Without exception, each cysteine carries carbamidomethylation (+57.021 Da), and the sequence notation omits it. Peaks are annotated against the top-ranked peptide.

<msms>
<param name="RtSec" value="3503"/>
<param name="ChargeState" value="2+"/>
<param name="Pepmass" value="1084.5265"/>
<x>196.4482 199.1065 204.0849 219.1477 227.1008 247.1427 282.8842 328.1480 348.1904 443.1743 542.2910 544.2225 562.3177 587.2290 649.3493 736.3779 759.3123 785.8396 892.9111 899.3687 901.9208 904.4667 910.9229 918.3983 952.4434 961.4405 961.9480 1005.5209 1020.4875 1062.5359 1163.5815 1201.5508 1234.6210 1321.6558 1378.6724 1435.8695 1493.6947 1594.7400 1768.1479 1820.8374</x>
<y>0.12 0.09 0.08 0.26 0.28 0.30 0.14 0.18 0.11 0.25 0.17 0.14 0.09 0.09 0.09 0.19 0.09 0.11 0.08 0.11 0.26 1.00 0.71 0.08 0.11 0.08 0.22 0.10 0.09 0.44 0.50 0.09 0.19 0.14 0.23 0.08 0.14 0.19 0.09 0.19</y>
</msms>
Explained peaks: 562.3177 is y5, 649.3493 is y6 +S, 736.3779 is y7 +S, 904.4667 is y9 +PA, 1005.5209 is y10 +T, 1062.5359 is y11 +G, 1163.5815 is y12 +T, 1234.6210 is y13 +A, 1321.6558 is y14 +S, 1378.6724 is y15 +G, 1493.6947 is y16 +N(+0.98), 1594.7400 is y17 +T, 1820.8374 is y19 +PE, 910.9229 is y19++, 961.4405 is y20++ +T, 247.1427 is b2 +VF, 348.1904 is b3 +T, 901.9208 is y19-H2O++, 952.4434 is y20-H2O++, 219.1477 is a2, 199.1065 is int TP, 227.1008 is int PE, 328.1480 is int TPE, 443.1743 is int PETN(+0.98), 587.2290 is int PETN(+0.98)GS
What it could be:
  VFTPETN(+0.98)GSATGTPASSSSQLK - confident
Mods: deamidation on N7; Error: +4.8 ppm; Share of listed intensity explained: 79%; Bonds covered: 14 of 21; From protein: LIM domain and actin binding 1a (lima1a, A0A671V811); Position in protein: 263-284; Neutral mass: 2167.038 Da; Residues whose order the peaks leave open: V1-F2, P4-E5, P14-A15, S18-K22

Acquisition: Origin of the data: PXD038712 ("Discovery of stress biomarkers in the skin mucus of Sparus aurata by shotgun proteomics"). The sample originates from Sparus aurata. Sample details: material: skin mucus; treatment: hypoxia. The digest was prepared with trypsin. Instrument of acquisition: Q Exactive.